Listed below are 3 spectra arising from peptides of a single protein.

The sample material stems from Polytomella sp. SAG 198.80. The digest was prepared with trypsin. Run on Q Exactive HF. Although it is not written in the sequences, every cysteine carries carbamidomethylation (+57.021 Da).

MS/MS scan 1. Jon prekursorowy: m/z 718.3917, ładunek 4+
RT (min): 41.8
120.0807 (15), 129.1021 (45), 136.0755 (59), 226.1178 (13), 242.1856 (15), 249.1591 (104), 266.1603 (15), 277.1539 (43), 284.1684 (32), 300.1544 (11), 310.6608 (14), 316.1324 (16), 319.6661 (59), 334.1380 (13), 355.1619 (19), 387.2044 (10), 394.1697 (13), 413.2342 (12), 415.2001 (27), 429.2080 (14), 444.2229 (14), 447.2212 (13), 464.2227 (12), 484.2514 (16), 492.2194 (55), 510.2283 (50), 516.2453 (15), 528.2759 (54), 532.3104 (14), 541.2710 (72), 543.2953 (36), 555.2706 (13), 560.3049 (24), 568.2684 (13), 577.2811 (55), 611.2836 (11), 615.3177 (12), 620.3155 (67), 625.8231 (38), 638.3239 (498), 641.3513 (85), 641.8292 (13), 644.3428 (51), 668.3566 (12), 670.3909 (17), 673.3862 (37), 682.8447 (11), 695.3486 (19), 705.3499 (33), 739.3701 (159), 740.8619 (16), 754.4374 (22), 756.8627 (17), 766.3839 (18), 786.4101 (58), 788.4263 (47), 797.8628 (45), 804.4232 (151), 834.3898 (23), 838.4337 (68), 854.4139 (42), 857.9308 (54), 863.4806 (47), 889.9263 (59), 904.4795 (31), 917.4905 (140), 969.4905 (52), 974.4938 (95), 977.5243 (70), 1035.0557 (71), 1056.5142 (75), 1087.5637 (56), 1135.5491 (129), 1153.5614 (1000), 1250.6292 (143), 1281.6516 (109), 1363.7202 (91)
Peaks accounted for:
284.1684 y2+
484.2514 y4+
541.2710 y5+
638.3239 y6+
319.6661 y6++
739.3701 y7+
838.4337 y8+
969.4905 y9+
1056.5142 y10+
1153.5614 y11+
577.2811 y11++
1281.6516 y12+
977.5243 y18++
277.1539 b2+
705.3499 b6+
804.4232 b7+
1250.6292 b11+
625.8231 b11++
1363.7202 b12+
129.1021 y1-H2O+
266.1603 y2-H2O+
620.3155 y6-H2O+
310.6608 y6-H2O++
1135.5491 y11-H2O+
786.4101 b7-H2O+
249.1591 a2+
226.1178 PGA internal
242.1856 LK internal
300.1544 LAD internal
316.1324 PSM internal
334.1380 FEG internal
355.1619 PGAE internal
415.2001 PSMV internal
429.2080 ADNK internal
444.2229 KPSM internal
447.2212 IFEG internal
492.2194 PGAEH internal
516.2453 PSMVT internal
120.0807 imm. F
136.0755 imm. Y
ID: YLADNKVIFEGILLKPSMVTPGAEHK, 99%

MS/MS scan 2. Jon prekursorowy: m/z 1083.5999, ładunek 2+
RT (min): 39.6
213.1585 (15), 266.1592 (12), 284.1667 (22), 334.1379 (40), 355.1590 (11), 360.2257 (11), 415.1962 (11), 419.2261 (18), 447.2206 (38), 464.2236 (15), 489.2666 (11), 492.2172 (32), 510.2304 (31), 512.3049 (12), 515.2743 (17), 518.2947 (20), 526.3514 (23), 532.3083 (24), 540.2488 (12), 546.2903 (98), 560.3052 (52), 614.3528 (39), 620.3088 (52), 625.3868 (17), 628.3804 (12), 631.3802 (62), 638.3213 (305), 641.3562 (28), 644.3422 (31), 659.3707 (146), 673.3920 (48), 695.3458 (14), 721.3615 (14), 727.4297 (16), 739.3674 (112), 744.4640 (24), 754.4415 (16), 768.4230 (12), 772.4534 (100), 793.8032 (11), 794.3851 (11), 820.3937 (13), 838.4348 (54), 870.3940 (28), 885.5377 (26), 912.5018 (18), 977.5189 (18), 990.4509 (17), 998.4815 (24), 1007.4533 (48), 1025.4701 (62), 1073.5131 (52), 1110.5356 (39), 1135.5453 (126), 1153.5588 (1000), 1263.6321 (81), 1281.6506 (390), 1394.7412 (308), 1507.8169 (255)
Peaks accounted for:
284.1667 y2+
638.3213 y6+
739.3674 y7+
838.4348 y8+
1153.5588 y11+
1281.6506 y12+
1394.7412 y13+
1507.8169 y14+
977.5189 y18++
213.1585 b2+
360.2257 b3+
489.2666 b4+
546.2903 b5+
659.3707 b6+
772.4534 b7+
885.5377 b8+
266.1592 y2-H2O+
620.3088 y6-H2O+
721.3615 y7-H2O+
1135.5453 y11-H2O+
1263.6321 y12-H2O+
641.3562 b6-H2O+
754.4415 b7-H2O+
518.2947 a5+
631.3802 a6+
744.4640 a7+
334.1379 FEG internal
355.1590 PGAE internal
415.1962 PSMV internal
447.2206 IFEG internal
492.2172 PGAEH internal
ID: VIFEGILLKPSMVTPGAEHK, 99%

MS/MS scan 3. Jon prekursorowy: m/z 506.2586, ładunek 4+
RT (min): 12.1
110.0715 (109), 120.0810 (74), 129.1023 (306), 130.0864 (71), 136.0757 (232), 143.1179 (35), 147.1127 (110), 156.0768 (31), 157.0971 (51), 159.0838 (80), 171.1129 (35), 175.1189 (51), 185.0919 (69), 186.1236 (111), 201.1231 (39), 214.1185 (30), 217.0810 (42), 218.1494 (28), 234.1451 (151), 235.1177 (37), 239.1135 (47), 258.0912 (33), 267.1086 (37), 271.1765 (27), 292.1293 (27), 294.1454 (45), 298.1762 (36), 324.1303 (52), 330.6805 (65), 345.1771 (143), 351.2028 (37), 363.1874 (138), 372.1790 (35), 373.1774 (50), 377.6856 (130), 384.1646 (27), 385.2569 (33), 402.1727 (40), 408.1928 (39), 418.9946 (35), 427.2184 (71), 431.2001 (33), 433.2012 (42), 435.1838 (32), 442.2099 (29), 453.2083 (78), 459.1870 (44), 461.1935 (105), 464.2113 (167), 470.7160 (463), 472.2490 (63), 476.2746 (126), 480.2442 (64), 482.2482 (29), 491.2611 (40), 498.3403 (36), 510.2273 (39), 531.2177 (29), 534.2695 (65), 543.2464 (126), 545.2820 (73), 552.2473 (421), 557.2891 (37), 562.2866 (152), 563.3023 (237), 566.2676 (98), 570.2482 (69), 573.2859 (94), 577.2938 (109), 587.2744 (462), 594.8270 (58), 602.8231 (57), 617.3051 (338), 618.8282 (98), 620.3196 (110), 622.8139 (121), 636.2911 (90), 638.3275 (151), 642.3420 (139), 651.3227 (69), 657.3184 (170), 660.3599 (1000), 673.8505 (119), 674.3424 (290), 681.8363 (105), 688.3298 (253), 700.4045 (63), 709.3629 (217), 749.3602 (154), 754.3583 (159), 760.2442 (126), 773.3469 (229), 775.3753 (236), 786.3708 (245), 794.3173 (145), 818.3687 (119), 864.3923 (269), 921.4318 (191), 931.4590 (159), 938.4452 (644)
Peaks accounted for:
147.1127 y1+
234.1451 y2+
363.1874 y3+
476.2746 y4+
563.3023 y5+
660.3599 y6+
330.6805 y6++
775.3753 y7+
938.4452 y8+
562.2866 y10++
618.8282 y11++
271.1765 b3+
472.2490 b5+
587.2744 b6+
294.1454 b6++
786.3708 b8+
681.8363 b13++
129.1023 y1-H2O+
130.0864 y1-NH3+
345.1771 y3-H2O+
642.3420 y6-H2O+
921.4318 y8-NH3+
673.8505 y12-H2O++
674.3424 y12-NH3++
709.3629 y13-H2O++
570.2482 b6-NH3+
534.2695 b11-NH3++
143.1179 LG-CO internal
157.0971 PS-CO internal
171.1129 LG internal
185.0919 PS internal
186.1236 GK internal
201.1231 SI internal
217.0810 ES internal
298.1762 PSI internal
427.2184 PSIE internal
464.2113 GKYD internal
136.0757 imm. Y
ID: AKANSDAQLGKYDPSIESK, 99%

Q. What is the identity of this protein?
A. Fructose-bisphosphate aldolase (A6XGS0, Polytomella parva).

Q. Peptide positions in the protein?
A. YLADNKVIFEGILLKPSMVTPGAEHK (41-66), VIFEGILLKPSMVTPGAEHK (47-66), AKANSDAQLGKYDPSIESK (155-173).

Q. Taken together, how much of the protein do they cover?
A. They cover 45 of 186 residues (24%).